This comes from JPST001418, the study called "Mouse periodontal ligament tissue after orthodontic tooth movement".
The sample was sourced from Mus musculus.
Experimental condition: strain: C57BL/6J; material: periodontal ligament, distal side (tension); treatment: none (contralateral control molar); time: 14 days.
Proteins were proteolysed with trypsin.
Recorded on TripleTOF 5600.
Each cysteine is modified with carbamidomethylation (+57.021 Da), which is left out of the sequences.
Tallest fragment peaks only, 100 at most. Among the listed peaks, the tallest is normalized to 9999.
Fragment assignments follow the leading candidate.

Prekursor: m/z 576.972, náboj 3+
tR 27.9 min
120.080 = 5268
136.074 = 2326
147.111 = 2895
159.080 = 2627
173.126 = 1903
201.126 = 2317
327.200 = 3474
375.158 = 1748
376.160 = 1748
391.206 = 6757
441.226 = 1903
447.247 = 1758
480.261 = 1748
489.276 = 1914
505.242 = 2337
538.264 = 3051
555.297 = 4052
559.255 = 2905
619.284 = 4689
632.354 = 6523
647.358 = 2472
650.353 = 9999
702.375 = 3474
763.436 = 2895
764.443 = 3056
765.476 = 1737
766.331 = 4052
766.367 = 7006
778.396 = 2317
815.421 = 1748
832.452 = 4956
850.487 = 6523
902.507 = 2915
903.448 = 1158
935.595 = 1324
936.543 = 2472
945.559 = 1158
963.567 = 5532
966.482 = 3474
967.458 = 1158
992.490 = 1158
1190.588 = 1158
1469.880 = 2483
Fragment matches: b6 650.353, y6 766.367, y3 391.206, b9 963.567, imm F 120.080, b8-H2O 832.452, y5 619.284, y8 966.482, y1 147.111, b7 763.436, y4 505.242, imm Y 136.074, internal FNN 376.160
Peptide call: KSLYSAISLFNNPM(ox)K
P(correct): 0.99
Alternative assignments: nothing close
Modified residues: oxidation on M14
Chemical formula: C78H125N19O23S
Intensity explained: 44%
Cleavages seen: 7 of 14
From protein: Asporin (Aspn, Q99MQ4)
Taxon: Mus musculus
Order not fixed by the main ion series: K1-A6, S8-L9, P13-M14